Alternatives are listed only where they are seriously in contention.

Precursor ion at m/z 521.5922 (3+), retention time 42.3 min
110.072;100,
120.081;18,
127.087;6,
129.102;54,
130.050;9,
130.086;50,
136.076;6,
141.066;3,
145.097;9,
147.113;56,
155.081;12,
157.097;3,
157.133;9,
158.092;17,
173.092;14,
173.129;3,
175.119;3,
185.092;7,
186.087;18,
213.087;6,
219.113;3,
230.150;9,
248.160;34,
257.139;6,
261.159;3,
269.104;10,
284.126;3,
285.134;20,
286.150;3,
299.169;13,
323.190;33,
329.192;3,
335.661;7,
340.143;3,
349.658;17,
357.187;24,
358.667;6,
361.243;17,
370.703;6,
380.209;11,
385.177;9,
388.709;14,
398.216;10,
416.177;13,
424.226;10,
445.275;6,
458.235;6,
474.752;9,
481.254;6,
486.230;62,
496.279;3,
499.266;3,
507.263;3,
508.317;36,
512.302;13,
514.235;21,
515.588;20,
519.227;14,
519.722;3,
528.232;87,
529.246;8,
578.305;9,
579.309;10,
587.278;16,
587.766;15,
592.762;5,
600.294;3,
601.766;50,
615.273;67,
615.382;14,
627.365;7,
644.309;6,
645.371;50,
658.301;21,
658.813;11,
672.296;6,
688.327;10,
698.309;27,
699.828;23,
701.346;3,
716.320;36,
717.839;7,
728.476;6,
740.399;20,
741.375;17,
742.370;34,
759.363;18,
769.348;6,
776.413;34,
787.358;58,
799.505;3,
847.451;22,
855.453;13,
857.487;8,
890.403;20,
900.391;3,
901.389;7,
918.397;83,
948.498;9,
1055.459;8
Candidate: REAEETAMHFLTK
Posterior probability: 0.99
Other possibilities: none found
Mods: none
Formula: C67H107N19O22S
Backbone bonds with an ion: 11 of 12
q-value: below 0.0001
Protein: L-aspartate ABC transporter ATP-binding protein / L-glutamine ABC transporter ATP-binding protein / L-glutamate ABC transporter ATP-binding protein / L-asparagine ABC transporter ATP-binding protein (Pden_0796, A1B064)
Taxon: Paracoccus denitrificans
Order not shown by the fragments: R1-E2
Peak identities:
147.113 y1
248.160 y2
361.243 y3
508.317 y4
645.371 y5
323.190 y5^2
776.413 y6
388.709 y6^2
847.451 y7
424.226 y7^2
948.498 y8
474.752 y8^2
286.150 b2
357.187 b3
486.230 b4
615.273 b5
716.320 b6
358.667 b6^2
787.358 b7
918.397 b8
1055.459 b9
528.232 b9^2
601.766 b10^2
658.301 b11^2
129.102 y1-H2O
130.086 y1-NH3
230.150 y2-H2O
627.365 y5-H2O
698.309 b6-H2O
349.658 b6-H2O^2
769.348 b7-H2O
385.177 b7-H2O^2
900.391 b8-H2O
519.227 b9-H2O^2
519.722 b9-NH3^2
592.762 b10-H2O^2
699.828 b12-H2O^2
329.192 a3
458.235 a4
587.278 a5
688.327 a6
759.363 a7
890.403 a8
515.588 precursor-H2O^3
145.097 internal-TA-CO
155.081 internal-TA-H2O
173.092 internal-TA
257.139 internal-HF-CO
261.159 internal-FL
285.134 internal-HF
340.143 internal-AMH
398.216 internal-HFL
416.177 internal-MHF
499.266 internal-HFLT
110.072 H immonium
120.081 F immonium

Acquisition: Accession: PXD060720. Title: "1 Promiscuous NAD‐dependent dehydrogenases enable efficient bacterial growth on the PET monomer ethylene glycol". The sample was taken from Paracoccus denitrificans SD1. Experimental condition: material: cells. Enzymatic digestion was performed using trypsin. Peptides were fragmented with HCD and the spectra were recorded on Orbitrap Exploris 480.